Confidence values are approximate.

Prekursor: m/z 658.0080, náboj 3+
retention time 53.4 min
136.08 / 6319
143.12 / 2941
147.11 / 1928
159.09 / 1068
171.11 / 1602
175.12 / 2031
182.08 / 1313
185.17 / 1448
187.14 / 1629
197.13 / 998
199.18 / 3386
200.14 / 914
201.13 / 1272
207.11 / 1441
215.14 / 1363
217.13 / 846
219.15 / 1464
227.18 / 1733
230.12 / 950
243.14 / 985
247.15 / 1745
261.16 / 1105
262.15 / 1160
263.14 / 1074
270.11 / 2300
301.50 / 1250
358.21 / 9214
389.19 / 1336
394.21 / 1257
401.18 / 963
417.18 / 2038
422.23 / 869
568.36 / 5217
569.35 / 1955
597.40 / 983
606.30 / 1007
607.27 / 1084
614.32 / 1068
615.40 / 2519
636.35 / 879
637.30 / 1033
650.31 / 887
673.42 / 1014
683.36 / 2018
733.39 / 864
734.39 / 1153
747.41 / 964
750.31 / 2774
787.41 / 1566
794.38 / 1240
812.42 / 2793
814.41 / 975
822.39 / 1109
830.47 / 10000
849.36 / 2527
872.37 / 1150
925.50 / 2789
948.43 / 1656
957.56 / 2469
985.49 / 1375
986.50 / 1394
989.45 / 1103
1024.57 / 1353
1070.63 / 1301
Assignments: 136.08 [imm(Y)], 147.11 [y1], 207.11 [a2], 261.16 [y3], 358.21 [y4], 568.36 [y6], 683.36 [y7], 750.31 [b7], 812.42 [y8], 849.36 [b8], 925.50 [y9], 948.43 [b9], 986.50 [precursor²⁺], 1024.57 [y10]
Hits:
* YADGEVDVVVLEDPLPGGK	very strong, 99%
Modifications: none
Share of listed intensity explained: 35%
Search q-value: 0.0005
Source protein: Diamine oxidase [copper-containing] (AOC1, P19801)
Species: Homo sapiens

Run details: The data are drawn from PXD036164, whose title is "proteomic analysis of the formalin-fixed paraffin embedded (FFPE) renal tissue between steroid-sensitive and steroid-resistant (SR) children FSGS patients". Species: Homo sapiens. Experimental condition: material: kidney biopsy, formalin-fixed paraffin-embedded; clinical group: focal segmental glomerulosclerosis (children). The digesting enzyme was trypsin. Which instrument and fragmentation? Q Exactive HF and HCD.